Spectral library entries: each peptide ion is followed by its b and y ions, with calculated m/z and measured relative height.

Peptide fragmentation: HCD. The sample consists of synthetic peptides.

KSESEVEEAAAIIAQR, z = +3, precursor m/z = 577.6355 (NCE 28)
173.092 1 b3^2
175.119 6 y1
244.153 4 y4^2
300.695 9 y5^2
303.178 13 y2
336.214 3 y6^2
345.177 1 b3
371.732 2 y7^2
374.215 60 y3
395.185 4 b7^2
432.209 1 b4
459.706 21 b8^2
487.299 100 y4
495.225 36 b9^2
530.743 34 b10^2
561.251 7 b5
566.262 21 b11^2
600.383 56 y5
622.804 6 b12^2
660.320 13 b6
671.420 52 y6
679.346 2 b13^2
742.457 25 y7
789.362 12 b7
813.494 6 y8
918.405 24 b8
942.537 3 y9
989.442 21 b9
1060.479 13 b10
1131.516 28 b11
1244.600 5 b12

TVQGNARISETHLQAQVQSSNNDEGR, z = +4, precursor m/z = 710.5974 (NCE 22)
201.123 35 b2
232.140 8 y2
329.182 9 b3
352.652 7 y6^2
361.183 7 y3
396.168 12 y7^2
439.684 26 y8^2
476.210 11 y4
503.713 19 y9^2
553.247 10 y10^2
578.968 46 b16^3
579.299 30 b11^2
590.253 20 y5
611.990 31 b17^3
638.296 4 y17^3
654.677 30 b18^3
683.687 28 b19^3
704.296 43 y6
705.002 12 y19^3
768.400 19 b14^2
791.328 29 y7
803.918 13 b15^2
837.736 8 y23^3
867.948 100 b16^2
878.360 86 y8
880.422 68 y24^3
917.482 79 b17^2
981.511 27 b18^2
1006.418 22 y9
1025.027 9 b19^2
1068.543 5 b20^2

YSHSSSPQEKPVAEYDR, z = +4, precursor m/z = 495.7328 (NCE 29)
175.119 28 y1
227.108 5 y3^2
251.103 2 b2
281.616 2 b5^2
290.146 24 y2
325.132 3 b6^2
327.148 1 y5^2
373.659 5 b7^2
388.162 10 b3
410.191 2 b11^3
425.209 16 y7^2
437.688 6 b8^2
443.214 1 b12^3
444.558 100 y11^3
453.209 88 y3
473.569 3 y12^3
475.194 12 b4
489.256 11 y8^2
502.209 2 b9^2
553.777 17 y9^2
562.226 8 b5
566.257 4 b10^2
577.276 2 y15^3
582.252 58 y4
606.287 5 y16^3
614.783 8 b11^2
617.807 15 y10^2
649.258 45 b6
653.289 48 y5
664.318 24 b12^2
666.333 46 y11^2
699.836 17 b13^2
709.849 2 y12^2
746.310 3 b7
752.357 5 y6
753.365 3 y13^2
764.357 5 b14^2
796.881 2 y14^2
849.410 48 y7
874.369 6 b8
977.505 3 y8
1003.412 10 b9
1106.548 3 y9
1131.506 2 b10

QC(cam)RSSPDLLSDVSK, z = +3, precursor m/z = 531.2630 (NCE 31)
147.113 11 y1
234.145 30 y2
266.618 1 b4^2
268.140 1 y5^2
289.096 1 b2
310.134 5 b5^2
324.682 5 y6^2
333.213 20 y3
358.661 2 b6^2
381.224 2 y7^2
416.174 24 b7^2
445.198 2 b3
448.240 13 y4
472.716 13 b8^2
487.264 20 y9^2
529.258 3 b9^2
532.230 2 b4
535.272 100 y5
572.774 1 b10^2
619.262 27 b5
648.356 71 y6
652.346 7 y12^2
723.338 2 b13^2
732.362 10 y13^2
761.440 25 y7
831.341 45 b7
876.467 18 y8
944.425 21 b8
973.520 7 y9
1259.568 1 b11

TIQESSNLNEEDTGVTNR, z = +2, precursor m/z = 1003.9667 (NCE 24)
215.139 33 b2
343.198 33 b3
390.210 99 y3
472.240 20 b4
546.299 42 y5
647.347 40 y6
760.347 17 b7
762.374 25 y7
873.431 32 b8
891.417 44 y8
896.901 79 y16^2
1020.459 49 y9
1116.517 18 b10
1134.502 100 y10
1247.586 29 y11
1361.629 31 y12
1448.661 37 y13
1535.693 52 y14
1664.736 24 y15

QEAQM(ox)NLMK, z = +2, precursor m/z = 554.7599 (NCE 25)
147.113 91 y1
258.108 41 b2
278.153 72 y2
329.146 20 b3
390.691 20 y6^2
426.209 71 y7^2
505.280 18 y4
652.316 71 y5
780.374 54 y6
851.411 100 y7
980.454 16 y8

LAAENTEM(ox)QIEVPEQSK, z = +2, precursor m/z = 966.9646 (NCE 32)
185.128 8 b2
234.145 4 y2
256.166 5 b3
362.203 8 y3
385.208 2 b4
491.246 4 y4
499.251 1 b5
588.299 100 y5
600.299 1 b6
687.367 14 y6
729.341 1 b7
816.410 12 y7
876.377 1 b8
929.494 6 y8
1004.435 3 b9
1057.552 4 y9
1117.519 2 b10
1204.588 4 y10
1246.562 2 b11
1333.630 3 y11
1345.630 1 b12
1434.678 2 y12
1548.721 1 y13